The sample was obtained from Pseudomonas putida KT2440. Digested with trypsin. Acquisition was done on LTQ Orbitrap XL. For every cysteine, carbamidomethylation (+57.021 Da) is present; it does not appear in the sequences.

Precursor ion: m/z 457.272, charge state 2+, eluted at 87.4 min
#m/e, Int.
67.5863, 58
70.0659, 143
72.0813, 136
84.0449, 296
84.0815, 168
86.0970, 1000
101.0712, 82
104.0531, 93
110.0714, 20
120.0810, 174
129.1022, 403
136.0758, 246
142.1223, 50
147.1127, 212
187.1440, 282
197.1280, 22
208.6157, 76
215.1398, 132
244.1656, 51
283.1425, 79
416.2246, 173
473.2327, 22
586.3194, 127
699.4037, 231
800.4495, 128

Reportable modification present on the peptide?
No modifications to list.

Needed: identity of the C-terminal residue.
Lysine, K.

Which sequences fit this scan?
1. ITLIDNPK: almost certain, 99%

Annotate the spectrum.
imm. P 70.07; imm. K-NH3 84.08; imm. L/I 86.10; y1-H2O 129.10; y1 147.11; a2 187.14; b2-H2O 197.13; b2 215.14; y2 244.17; y4 473.23; y5 586.32; y6 699.40; y7 800.45